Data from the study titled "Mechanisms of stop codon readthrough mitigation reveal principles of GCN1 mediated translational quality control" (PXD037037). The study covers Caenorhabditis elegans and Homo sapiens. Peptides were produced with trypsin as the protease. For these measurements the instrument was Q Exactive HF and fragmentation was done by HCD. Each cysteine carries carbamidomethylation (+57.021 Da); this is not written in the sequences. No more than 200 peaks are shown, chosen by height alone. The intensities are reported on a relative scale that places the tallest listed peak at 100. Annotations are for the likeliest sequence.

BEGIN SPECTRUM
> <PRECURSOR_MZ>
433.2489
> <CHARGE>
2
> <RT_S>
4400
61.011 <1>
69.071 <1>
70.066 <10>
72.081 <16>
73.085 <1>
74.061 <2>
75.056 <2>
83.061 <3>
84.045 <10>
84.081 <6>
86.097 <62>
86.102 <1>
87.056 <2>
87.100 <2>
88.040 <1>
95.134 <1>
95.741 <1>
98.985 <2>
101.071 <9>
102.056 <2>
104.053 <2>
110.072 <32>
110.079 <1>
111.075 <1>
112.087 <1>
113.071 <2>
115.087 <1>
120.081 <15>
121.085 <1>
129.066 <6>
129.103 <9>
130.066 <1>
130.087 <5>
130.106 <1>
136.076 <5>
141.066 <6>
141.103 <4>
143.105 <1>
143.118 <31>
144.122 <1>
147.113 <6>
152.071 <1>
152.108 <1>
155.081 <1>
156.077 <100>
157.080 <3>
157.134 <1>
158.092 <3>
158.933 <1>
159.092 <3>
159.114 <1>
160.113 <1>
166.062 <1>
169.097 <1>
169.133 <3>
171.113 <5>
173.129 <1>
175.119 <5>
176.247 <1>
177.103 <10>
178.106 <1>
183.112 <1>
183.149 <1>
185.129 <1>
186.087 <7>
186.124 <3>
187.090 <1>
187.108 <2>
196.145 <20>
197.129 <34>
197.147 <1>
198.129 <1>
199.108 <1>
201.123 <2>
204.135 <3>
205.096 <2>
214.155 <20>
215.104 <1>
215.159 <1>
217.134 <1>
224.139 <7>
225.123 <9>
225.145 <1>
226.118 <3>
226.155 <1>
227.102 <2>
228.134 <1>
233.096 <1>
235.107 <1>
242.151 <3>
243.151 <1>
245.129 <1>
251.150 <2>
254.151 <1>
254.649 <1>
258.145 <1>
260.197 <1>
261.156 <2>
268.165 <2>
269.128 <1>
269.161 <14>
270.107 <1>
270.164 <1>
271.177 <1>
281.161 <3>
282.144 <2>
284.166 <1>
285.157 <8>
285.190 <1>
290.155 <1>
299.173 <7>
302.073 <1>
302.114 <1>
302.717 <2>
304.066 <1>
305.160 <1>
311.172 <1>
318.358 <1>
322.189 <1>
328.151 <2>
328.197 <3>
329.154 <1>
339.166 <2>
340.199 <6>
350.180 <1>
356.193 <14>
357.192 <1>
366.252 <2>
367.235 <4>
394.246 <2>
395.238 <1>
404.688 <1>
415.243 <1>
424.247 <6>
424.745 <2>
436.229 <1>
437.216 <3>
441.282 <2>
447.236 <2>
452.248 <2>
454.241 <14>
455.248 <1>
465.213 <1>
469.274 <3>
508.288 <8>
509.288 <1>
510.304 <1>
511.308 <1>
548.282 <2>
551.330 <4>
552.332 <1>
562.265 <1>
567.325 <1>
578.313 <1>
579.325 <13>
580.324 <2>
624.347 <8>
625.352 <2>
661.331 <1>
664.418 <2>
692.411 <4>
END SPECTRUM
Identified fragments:
156.077	y1
269.161	y2
340.199	y3
454.241	y4
567.325	y5
284.166	y5²⁺
624.347	y6
242.151	b2
299.173	b3
251.150	y2-H2O
322.189	y3-H2O
436.229	y4-H2O
437.216	y4-NH3
224.139	b2-H2O
225.123	b2-NH3
281.161	b3-H2O
282.144	b3-NH3
394.246	b4-H2O
508.288	b5-H2O
579.325	b6-H2O
692.411	b7-H2O
101.071	a1
214.155	a2
271.177	a3
424.247	precursor-H2O²⁺
143.118	int. LG-CO
157.134	int. AL-CO
158.092	int. NA-CO
171.113	int. LG
185.129	int. AL
186.087	int. NA
228.134	int. IN
285.157	int. GIN
356.193	int. GINA
84.045	immonium Q-NH3
86.097	immonium L/I
87.056	immonium N
110.072	immonium H
87.100	immonium L/I 13C
111.075	immonium H 13C
144.122	int. LG-CO 13C
157.080	y1 13C
187.090	int. NA 13C
215.159	a2 13C
225.145	b2-H2O 13C
243.151	b2 13C
270.164	y2 13C
424.745	precursor-H2O²⁺ 13C
455.248	y4 13C
509.288	b5-H2O 13C
580.324	b6-H2O 13C
625.352	y6 13C
Sequence: QLGINALH
Confidence in the match: 99%
Lower-ranked matches: nothing close
Monoisotopic mass: 864.4818 Da; Mass error: +1.7 ppm; Explained intensity: 60%; Bonds covered: 6 of 7; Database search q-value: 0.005; Protein: Small ribosomal subunit protein uS11 (rps-14, P48150); Residues: 88-95; Taxon: Caenorhabditis elegans; Termini: one end was not made by the enzyme; Order not fixed by the main ion series: Q1-L2